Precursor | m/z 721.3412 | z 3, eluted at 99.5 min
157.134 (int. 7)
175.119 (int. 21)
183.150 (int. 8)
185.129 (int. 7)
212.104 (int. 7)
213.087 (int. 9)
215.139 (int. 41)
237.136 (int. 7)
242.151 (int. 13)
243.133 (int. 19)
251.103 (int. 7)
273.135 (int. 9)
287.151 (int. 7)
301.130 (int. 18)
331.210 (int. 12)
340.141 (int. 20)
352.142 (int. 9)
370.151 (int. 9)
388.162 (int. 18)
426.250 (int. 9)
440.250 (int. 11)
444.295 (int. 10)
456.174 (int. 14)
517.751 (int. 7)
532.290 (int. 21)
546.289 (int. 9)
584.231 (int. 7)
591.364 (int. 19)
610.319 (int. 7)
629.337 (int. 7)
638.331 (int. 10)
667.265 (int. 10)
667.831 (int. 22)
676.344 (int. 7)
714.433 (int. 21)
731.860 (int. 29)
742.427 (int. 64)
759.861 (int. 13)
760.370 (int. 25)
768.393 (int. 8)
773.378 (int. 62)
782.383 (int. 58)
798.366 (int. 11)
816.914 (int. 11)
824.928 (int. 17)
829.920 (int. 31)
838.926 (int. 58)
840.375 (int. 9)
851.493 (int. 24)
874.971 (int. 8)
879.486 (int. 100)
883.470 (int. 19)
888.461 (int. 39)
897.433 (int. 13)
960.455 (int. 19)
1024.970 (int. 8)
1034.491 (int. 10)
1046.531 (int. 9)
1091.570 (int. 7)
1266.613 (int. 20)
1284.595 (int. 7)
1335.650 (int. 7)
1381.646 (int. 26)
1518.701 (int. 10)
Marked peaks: y1 = 175.119 | y3 = 331.210 | y4 = 444.295 | y5 = 591.364 | y7 = 883.470 | y8 = 1046.531 | y10 = 1266.613 | y11 = 1381.646 | y12 = 1518.701 | y12++ = 759.861 | y16++ = 960.455 | y17++ = 1024.970 | b2 = 243.133 | a2 = 215.139 | internal GAL = 242.151
Top candidate: IEGALC(+57.02)HN(+0.98)GYYYEFLGVR
Estimated confidence: 99%
Elemental formula: C99H140N24O29S
Monoisotopic mass: 2160.9939 Da
Error: +3.6 ppm
Share of listed intensity explained: 22%
Cleavages seen: 11 of 17
Protein: Carboxylesterase type B domain-containing protein (A0A8R2ALI7)
Position in protein: 32-49
Protein's organism: Bombyx mori
Stretches of unproven order: G3-C6, G9-Y10, Y12-E13, G16-V17

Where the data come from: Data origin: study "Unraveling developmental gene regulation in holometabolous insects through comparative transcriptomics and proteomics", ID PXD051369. The sample comes from Bombyx mori. The sample: material: whole animal; time: egg, freshly laid (white); stage: egg. The peptides result from digestion with trypsin. Fragment spectra were generated by HCD and measured on Orbitrap Exploris 480.